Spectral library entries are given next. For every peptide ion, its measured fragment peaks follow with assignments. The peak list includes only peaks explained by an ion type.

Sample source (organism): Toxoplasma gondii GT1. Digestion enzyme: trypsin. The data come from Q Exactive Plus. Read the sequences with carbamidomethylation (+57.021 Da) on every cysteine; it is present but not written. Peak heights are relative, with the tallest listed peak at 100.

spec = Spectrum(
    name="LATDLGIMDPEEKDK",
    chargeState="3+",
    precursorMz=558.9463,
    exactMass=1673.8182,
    peakList=[(129.102,51,"y1-H2O"),(130.086,12,"y1-NH3"),(147.112,26,"y1"),(157.134,47,"a2"),(185.128,33,"b2"),(356.147,9,"int PEE"),(364.185,8,"y6-H2O 2+"),(373.191,28,"y6 2+"),(484.239,7,"int PEEK"),(519.275,10,"y4"),(553.300,8,"b6-H2O"),(571.307,7,"b6"),(581.267,9,"y10 2+"),(637.820,8,"y11 2+"),(666.378,10,"b7-H2O"),(745.371,100,"y6"),(860.399,24,"y7"),(991.430,41,"y8"),(1161.553,10,"y10")]
)
Match confidence: high, 99%